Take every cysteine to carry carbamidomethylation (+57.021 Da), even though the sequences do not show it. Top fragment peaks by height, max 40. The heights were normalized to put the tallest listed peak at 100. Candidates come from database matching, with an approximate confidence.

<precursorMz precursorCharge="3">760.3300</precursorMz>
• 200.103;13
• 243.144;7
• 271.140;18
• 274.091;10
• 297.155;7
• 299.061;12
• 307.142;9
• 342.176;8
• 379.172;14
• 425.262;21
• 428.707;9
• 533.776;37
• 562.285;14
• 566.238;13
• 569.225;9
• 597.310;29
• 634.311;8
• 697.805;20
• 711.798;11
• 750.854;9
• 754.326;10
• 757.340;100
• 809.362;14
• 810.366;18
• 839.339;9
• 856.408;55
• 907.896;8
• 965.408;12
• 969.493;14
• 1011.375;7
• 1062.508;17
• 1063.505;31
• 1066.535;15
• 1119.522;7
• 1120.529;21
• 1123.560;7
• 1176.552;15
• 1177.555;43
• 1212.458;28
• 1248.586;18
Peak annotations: 425.262 (y3) | 597.310 (y5) | 757.340 (y6) | 379.172 (y6^2) | 856.408 (y7) | 428.707 (y7^2) | 969.493 (y8) | 1066.535 (y9) | 533.776 (y9^2) | 1123.560 (y10) | 562.285 (y10^2) | 634.311 (y12^2) | 907.896 (y17^2) | 965.408 (y18^2) | 839.339 (b7) | 1011.375 (b9) | 1212.458 (b12) | 711.798 (b14^2) | 754.326 (parent-NH3^3)
Hits:
- YGKDSCQGDSGGPLVCGDHLR as its M+1 isotope [fairly confident]
Monoisotopic mass: 2276.9903 Da
Protein's organism: Homo sapiens
Neutral mass: 2277.968 Da (M+1 peak)

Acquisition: Source organism: Homo sapiens. Experimental condition: material: cerebrospinal fluid microvesicles. Proteolysis: trypsin. Tandem mass spectra were obtained by HCD.